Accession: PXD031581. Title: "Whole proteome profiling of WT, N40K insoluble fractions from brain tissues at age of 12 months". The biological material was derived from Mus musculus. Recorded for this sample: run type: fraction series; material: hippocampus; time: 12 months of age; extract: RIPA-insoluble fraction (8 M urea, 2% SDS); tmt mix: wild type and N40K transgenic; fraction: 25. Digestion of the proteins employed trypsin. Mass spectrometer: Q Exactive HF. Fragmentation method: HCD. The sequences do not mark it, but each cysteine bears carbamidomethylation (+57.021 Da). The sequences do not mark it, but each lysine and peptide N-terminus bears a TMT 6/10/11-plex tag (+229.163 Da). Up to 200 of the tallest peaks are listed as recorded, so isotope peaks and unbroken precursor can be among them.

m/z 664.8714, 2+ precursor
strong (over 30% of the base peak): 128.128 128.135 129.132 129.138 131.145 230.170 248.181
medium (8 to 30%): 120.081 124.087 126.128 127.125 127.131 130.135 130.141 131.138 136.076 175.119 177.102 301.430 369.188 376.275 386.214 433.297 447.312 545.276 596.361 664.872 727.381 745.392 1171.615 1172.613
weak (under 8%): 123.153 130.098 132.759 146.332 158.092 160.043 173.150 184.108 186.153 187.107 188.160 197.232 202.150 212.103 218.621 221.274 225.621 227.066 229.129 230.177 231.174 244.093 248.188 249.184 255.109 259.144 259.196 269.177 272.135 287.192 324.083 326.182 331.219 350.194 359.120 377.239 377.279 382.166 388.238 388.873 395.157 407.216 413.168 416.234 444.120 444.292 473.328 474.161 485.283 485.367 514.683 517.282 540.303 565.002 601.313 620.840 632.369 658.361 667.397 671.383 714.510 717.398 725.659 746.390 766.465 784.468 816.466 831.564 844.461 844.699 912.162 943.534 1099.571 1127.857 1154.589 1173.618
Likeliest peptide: GEEISVVPNR
Certainty: 0.99
Matched intensity: 66% | Bonds covered: 8 of 9 | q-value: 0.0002 | Species: Mus musculus | Neutral mass: 1327.728 Da
Fragment matches:
175.12 y1+
386.21 y3+
485.28 y4+
671.38 y6+
784.47 y7+
287.19 b1+
416.23 b2+
545.28 b3+
658.36 b4+
745.39 b5+
844.46 b6+
943.53 b7+
158.09 y1-NH3+
272.14 y2-NH3+
369.19 y3-NH3+
766.47 y7-H2O+
727.38 b5-H2O+
259.20 a1+
388.24 a2+
517.28 a3+
717.40 a5+
816.47 a6+
664.87 precursor++
230.17 whole tag
126.13 tag reporter
127.13 tag reporter
127.13 tag reporter
128.13 tag reporter
128.14 tag reporter
129.13 tag reporter
129.14 tag reporter
130.14 tag reporter
130.14 tag reporter
131.14 tag reporter
131.15 tag reporter
231.17 whole tag isotope
746.39 b5+ isotope